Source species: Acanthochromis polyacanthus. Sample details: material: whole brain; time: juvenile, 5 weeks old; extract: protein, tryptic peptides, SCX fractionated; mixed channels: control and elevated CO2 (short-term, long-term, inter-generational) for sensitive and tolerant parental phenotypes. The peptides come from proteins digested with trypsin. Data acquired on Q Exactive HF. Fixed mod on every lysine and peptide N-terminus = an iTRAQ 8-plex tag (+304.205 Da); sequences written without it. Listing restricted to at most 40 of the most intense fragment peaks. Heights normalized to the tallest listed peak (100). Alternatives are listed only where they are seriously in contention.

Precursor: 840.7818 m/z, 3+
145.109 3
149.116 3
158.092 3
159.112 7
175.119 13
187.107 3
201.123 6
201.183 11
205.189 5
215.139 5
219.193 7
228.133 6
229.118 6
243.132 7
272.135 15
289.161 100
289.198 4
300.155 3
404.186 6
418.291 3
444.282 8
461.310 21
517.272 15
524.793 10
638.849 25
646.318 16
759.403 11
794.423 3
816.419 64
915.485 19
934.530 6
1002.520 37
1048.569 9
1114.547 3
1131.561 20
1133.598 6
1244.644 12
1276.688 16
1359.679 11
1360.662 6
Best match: RPFTQNLDLESVGIELDNR, secure, 99%
Monoisotopic mass: 2519.3287 Da; Intensity explained: 90%; Neutral mass: 2519.324 Da
Marked peaks:
mz,ion
158.092,y1-NH3
159.112,internal SV-CO
175.119,y1
187.107,internal SV
201.123,internal LD-CO
215.139,internal LE-CO
228.133,internal NL
229.118,internal LD
243.132,internal LE
272.135,y2-NH3
289.161,y2
300.155,internal GIE
404.186,y3
461.310,b1
517.272,y4
524.793,b6++
638.849,b8++
646.318,y5
759.403,y6
794.423,b11-H2O++
816.419,y7
915.485,y8
934.530,b5
1002.520,y9
1048.569,b6
1114.547,y10-NH3
1131.561,y10
1244.644,y11
1276.688,b8
1359.679,y12